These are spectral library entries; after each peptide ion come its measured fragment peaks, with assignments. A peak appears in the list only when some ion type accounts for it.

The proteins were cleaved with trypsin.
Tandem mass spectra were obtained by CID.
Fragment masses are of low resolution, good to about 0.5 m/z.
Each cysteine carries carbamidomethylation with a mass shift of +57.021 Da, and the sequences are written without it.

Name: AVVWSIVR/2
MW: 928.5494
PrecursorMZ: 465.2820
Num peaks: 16
143.05 9 a2+
171.04 23 b2+
175.06 4 y1+
270.05 20 b3+
274.06 8 y2+
371.29 11 y6-H2O++
380.27 100 y6++
387.17 11 y3+
428.08 7 a4+
474.11 27 y4+
475.02 10 y4+ 13C
660.13 62 y5+
661.17 22 y5+ 13C
755.14 7 b7+
759.18 51 y6+
760.15 25 y6+ 13C
How sure: 99%

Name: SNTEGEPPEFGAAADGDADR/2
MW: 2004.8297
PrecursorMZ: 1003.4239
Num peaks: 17
533.05 10 y5+
600.01 31 b6-H2O+
618.02 16 b6+
648.01 10 y6+
694.84 69 y14++
719.08 12 y7+
787.85 10 y16++
790.06 12 y8+
860.97 6 y9+
913.22 9 a9+
918.14 20 y10+
919.13 8 y10+ 13C
1065.17 16 y11+
1066.14 7 y11+ 13C
1088.16 9 b10+
1388.23 100 y14+
1389.18 82 y14+ 13C
How sure: 99%

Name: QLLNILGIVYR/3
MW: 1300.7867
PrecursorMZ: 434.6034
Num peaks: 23
175.05 7 y1+
275.64 8 y4++
304.19 23 y5++
338.09 20 y2+ or b3-NH3+
339.23 21 b6-H2O++
348.13 78 b6++
360.77 11 y6++
376.75 19 b7++
416.93 53 y7++
419.11 10 y3-H2O+
424.37 14 b8-H2O++
474.14 8 y8++
482.83 32 b9++
550.14 7 y4+
564.15 8 b10++ or b5-H2O+
582.12 45 b5+
583.13 19 b5+ 13C
607.17 100 y5+
608.13 38 y5+ 13C
695.17 10 b6+
696.14 5 b6+ 13C
752.12 18 b7+
753.17 7 b7+ 13C
How sure: 95%